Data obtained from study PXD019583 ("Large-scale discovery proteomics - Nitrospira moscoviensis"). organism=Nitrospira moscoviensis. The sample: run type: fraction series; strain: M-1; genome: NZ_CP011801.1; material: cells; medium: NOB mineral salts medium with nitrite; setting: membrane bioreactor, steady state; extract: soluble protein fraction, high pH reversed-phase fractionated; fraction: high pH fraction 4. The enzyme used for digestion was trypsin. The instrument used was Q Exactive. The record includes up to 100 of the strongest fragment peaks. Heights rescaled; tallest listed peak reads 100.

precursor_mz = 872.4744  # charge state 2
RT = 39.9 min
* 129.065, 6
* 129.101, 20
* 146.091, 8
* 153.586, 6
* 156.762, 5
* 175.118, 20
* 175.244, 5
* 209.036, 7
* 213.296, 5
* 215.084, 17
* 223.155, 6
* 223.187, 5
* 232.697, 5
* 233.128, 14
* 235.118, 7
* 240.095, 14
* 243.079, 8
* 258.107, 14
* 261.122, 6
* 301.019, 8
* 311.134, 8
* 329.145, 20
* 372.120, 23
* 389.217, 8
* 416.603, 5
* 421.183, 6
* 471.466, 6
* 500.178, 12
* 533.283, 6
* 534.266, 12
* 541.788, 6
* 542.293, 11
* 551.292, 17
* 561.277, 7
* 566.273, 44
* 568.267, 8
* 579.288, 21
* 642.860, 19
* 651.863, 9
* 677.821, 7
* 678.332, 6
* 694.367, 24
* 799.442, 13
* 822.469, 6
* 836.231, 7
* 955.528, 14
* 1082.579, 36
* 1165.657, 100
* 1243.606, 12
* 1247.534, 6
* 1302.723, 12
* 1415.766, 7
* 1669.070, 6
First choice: EAQLHPIGVAGTQPAVR (confidence 0.85)
Chemical formula: C76H126N24O23 | Theoretical neutral mass: 1742.9428 Da | Cleavages seen: 6 of 16 | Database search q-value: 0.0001
Interpreted peaks: y1+ +R (175.118), y8+ (799.442), y10+ +GV (955.528), y12+ +PI (1165.657), y13+ +H (1302.723), y13++ (651.863), b3+ +EAQ (329.145), b5+ +LH (579.288), y13-H2O++ (642.860), b3-H2O+ (311.134), b5-H2O+ (561.277), a5+ (551.292)